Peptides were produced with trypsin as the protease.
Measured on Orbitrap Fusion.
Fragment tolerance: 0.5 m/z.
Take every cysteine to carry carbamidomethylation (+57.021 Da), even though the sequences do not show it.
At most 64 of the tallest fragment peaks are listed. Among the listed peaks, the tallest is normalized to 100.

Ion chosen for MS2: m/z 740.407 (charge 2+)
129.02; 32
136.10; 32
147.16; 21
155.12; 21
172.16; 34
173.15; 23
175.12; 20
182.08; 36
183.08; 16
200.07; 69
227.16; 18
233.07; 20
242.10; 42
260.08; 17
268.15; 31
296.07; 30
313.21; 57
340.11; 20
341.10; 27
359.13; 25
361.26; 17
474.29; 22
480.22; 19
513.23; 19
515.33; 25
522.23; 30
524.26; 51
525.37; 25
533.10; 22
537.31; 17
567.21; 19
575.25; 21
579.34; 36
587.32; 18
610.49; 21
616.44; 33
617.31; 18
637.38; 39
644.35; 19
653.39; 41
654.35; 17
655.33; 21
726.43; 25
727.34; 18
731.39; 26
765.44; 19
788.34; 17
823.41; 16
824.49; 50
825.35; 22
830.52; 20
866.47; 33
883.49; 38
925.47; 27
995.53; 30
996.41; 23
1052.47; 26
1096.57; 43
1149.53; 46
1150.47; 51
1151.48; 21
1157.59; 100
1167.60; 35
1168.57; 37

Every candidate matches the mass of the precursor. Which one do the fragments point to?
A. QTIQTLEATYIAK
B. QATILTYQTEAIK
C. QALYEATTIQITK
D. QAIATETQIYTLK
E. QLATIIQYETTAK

Option D: QAIATETQIYTLK.

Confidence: 0.99
Peak assignments:
y1-18: 129.02
imm(Y): 136.10
y1: 147.16
a2: 172.16
b2-18: 182.08
b2: 200.07
y2-18: 242.10
y2: 260.08
b3-17: 296.07
b3: 313.21
y3: 361.26
y4: 524.26
y5: 637.38
precursor-18^2+: 731.39
y6: 765.44
y7: 866.47
y8: 995.53
y8 iso1: 996.41
y9: 1096.57
y10: 1167.60